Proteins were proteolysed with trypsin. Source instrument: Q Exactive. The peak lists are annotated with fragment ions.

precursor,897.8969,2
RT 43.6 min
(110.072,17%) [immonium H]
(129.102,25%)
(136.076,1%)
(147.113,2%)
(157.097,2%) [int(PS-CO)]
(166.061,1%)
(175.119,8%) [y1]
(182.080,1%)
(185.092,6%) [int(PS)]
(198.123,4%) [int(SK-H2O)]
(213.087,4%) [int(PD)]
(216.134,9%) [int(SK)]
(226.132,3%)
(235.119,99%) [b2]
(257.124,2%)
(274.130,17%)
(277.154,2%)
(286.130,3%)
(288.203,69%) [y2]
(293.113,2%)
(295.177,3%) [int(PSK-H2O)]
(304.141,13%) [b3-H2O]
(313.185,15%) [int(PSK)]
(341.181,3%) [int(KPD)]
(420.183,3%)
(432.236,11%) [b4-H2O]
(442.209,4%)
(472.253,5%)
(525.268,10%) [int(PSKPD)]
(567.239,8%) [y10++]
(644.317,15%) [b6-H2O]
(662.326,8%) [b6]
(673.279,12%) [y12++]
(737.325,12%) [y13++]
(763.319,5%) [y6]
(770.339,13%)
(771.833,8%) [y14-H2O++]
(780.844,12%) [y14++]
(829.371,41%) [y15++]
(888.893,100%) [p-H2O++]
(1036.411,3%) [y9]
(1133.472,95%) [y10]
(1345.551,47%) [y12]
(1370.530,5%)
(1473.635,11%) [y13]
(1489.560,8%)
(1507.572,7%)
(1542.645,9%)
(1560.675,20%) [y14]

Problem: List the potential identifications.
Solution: HPSKPDPSGEC(mmts)NPDLR - 0.99

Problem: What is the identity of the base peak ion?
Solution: mz=888.893; ion=p-H2O++; description=the whole peptide after loss of water

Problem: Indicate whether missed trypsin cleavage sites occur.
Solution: No site was missed.

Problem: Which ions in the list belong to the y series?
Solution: y1, y2, y6, y9, y10, y12, y13, y14 and y15.

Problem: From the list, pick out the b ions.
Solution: b2 and b6.